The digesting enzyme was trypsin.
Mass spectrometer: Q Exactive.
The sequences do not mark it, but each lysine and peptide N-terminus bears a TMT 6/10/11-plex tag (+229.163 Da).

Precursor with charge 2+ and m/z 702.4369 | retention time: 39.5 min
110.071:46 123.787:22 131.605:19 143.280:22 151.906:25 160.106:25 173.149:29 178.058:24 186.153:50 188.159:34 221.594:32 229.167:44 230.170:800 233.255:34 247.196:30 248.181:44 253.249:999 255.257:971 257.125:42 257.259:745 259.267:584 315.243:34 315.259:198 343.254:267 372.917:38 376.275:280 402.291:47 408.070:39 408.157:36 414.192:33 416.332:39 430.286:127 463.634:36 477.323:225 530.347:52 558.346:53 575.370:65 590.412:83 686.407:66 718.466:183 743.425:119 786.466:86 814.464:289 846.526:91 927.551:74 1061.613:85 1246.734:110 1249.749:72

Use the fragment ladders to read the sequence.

The precursor at m/z 702.4369 with charge 2+ has a neutral mass of 1402.859 Da.

The y series is read from the C-terminus and starts from water plus a proton (19.018):
y1 376.275: +357.257 = K(+229.16)
y2 477.323: +101.048 = T
y3 590.412: +113.089 = L/I
y ion 718.466: +128.054 = tentatively Q, or A + G, order unknown
y ion 846.526: +128.060 = Q
y ion 1061.613: +215.087 = tentatively N + T, or Q + S, order unknown
How far from the last y ion to MH+? 342.25 = L/I with the terminal +229.16

From a start of one proton (1.007), the b ions read from the N-terminal end:
b1 343.254: +342.247 = L/I with the terminal +229.16
b2 430.286: +87.032 = S
b3 558.346: +128.060 = Q
b4 686.407: +128.061 = Q
b5 743.425: +57.018 = G
b6 814.464: +71.039 = A
b7 927.551: +113.087 = L/I
Last b ion to MH+ minus water: 458.30 = tentatively K(+229.16) + T, order unknown

Assigned peptide LSQQGAITK, theoretical mass 1402.855 Da. Note that the steps do not separate L from I.

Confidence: 98%
Assignments:
  230.170 cleaved tag
  257.125 int. QGA
  315.259 a1
  343.254 b1
  376.275 y1
  402.291 a2
  430.286 b2
  477.323 y2
  530.347 a3
  558.346 b3
  590.412 y3
  686.407 b4
  718.466 y5
  743.425 b5
  786.466 a6
  814.464 b6
  846.526 y6
  927.551 b7
  1061.613 y8